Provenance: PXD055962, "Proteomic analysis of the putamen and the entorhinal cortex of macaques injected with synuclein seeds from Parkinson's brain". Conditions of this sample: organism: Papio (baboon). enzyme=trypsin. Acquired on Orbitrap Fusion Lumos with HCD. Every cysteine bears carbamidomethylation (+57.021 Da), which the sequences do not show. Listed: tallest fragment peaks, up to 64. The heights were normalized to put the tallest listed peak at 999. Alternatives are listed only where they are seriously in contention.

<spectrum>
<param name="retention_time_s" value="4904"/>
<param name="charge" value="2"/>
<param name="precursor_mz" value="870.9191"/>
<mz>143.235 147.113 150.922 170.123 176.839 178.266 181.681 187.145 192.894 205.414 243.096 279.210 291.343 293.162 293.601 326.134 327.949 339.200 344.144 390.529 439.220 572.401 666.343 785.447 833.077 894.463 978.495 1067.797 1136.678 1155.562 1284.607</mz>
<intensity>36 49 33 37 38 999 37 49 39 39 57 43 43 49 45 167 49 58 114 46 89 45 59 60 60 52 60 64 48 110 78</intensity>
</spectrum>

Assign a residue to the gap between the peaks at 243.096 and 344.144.
A gap of 101.048 fits threonine (T), residue mass 101.048.

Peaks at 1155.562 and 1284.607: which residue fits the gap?
Delta = 129.045; match: glutamate (E) (residue mass 129.043).

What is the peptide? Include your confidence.
[Acetyl]-AETLEFNDIYQEVK
Assignment confidence: secure

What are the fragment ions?
147.113 -> y1 | 243.096 -> b2 | 326.134 -> b3-H2O | 344.144 -> b3 | 439.220 -> b4-H2O | 666.343 -> y5 | 894.463 -> y7 | 1155.562 -> y9 | 1284.607 -> y10

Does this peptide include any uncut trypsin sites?
None were missed.